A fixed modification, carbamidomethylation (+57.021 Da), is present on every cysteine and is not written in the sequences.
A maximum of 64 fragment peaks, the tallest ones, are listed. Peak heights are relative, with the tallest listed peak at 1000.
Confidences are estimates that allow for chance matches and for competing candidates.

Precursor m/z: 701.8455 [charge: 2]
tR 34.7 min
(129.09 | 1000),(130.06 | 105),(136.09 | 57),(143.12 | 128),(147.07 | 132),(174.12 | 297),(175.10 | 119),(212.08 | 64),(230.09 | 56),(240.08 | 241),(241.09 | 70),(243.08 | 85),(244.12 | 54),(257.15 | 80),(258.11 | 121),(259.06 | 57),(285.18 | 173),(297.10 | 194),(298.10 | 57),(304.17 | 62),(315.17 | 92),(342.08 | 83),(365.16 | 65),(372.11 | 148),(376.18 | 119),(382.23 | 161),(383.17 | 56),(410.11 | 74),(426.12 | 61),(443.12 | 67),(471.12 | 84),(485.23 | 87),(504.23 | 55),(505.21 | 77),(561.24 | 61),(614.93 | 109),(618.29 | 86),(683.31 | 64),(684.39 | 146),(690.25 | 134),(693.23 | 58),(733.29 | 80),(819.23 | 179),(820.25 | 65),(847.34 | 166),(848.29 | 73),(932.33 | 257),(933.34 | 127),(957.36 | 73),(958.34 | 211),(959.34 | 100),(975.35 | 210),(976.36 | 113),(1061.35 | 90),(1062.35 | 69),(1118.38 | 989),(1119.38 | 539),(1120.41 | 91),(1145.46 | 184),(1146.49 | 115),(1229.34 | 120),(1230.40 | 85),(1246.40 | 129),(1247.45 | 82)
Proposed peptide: EQGIQNDLETQK, probability 0.99
Modifications: none; Chemical formula: C57H95N17O24; Calculated mass: 1401.6736 Da; Matched intensity: 36%; Bonds covered: 9 of 11; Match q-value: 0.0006; Taxon: Exaiptasia diaphana; Order not shown by the fragments: E1-Q2, T10-Q11
Annotated peaks: [(129.09, "y1-H2O"), (147.07, "y1"), (230.09, "a2"), (240.08, "b2-H2O"), (257.15, "y2-H2O"), (258.11, "b2 or y2-NH3"), (297.10, "b3-H2O"), (315.17, "b3"), (376.18, "y3"), (410.11, "b4-H2O"), (505.21, "y4"), (618.29, "y5"), (733.29, "y6"), (847.34, "y7"), (848.29, "y7 13C"), (957.36, "y8-H2O"), (975.35, "y8"), (976.36, "y8 13C"), (1145.46, "y10"), (1146.49, "y10 13C")]

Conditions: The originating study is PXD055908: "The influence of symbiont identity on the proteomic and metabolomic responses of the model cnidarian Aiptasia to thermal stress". The biological source of the sample is Exaiptasia diaphana. Conditions of this sample: material: host tissue fraction (symbionts removed). Digestion of the proteins employed trypsin. Spectra from Orbitrap Fusion Lumos, fragmentation method HCD. Fragment tolerance: 0.5 m/z.